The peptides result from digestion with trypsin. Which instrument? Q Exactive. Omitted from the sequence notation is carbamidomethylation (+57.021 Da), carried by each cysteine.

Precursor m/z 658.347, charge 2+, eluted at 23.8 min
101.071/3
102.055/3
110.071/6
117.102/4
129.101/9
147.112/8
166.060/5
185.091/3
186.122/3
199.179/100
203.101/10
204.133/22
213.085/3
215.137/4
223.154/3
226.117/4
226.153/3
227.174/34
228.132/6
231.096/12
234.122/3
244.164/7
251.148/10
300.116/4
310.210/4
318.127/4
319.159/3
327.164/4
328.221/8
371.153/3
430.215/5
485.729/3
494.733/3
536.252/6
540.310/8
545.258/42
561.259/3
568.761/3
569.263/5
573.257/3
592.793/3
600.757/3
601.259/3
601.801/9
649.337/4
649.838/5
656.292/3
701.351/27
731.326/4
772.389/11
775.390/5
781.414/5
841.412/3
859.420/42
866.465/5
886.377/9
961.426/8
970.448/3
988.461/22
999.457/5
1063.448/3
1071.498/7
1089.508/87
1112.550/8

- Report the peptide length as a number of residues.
  Peptide length = 12 residues.

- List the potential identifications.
  1) LITESAPREDGK, 0.99

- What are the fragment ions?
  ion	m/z
immonium E	102.06
y1-H2O	129.10
y1	147.11
y2-H2O	186.12
a2	199.18
int(TE-CO)	203.10
y2	204.13
int(TE-H2O)	213.09
int(IT)	215.14
b2	227.17
int(TE)	231.10
int(TES-H2O)	300.12
b3-H2O	310.21
int(TES)	318.13
y3	319.16
b3	328.22
y8++	430.22
y9-H2O++	485.73
y9++	494.73
y10-H2O++	536.25
y10++	545.26
y11-H2O++	592.79
y11++	601.80
prec-H2O++	649.34
prec-H2O++ 13C	649.84
y6	701.35
y7	772.39
y8-H2O	841.41
y8	859.42
y9-H2O	970.45
y9	988.46
y10-H2O	1071.50
y10	1089.51
b10	1112.55

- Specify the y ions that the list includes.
  y1, y2, y3, y6, y7, y8, y9, y10 and y11.

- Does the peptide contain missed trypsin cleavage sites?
  1 (after R8).

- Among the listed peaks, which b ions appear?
  b2, b3 and b10.

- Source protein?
  Periplakin (PPL, A0A671V0I1), residues 1597 to 1608.